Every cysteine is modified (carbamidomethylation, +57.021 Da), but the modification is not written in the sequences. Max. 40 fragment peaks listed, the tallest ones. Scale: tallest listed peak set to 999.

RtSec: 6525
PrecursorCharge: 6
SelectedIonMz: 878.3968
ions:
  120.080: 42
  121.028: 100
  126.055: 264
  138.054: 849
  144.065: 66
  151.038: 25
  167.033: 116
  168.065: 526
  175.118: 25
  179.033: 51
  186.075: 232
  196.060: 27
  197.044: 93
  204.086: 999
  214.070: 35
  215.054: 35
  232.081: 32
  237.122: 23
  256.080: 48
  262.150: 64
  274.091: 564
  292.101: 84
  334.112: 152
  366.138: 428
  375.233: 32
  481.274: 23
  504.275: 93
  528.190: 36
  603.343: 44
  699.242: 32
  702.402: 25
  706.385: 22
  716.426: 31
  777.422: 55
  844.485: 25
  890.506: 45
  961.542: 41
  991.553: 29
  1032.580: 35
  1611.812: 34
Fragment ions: none made
Best candidate: no peptide assigned

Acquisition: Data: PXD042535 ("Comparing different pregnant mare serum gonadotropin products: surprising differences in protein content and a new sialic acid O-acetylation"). In terms of species, the sample is from Equus caballus. Conditions of this sample: material: pregnant mare serum gonadotropin product; product: company D. Proteins were proteolysed with trypsin. Data acquired on Q Exactive.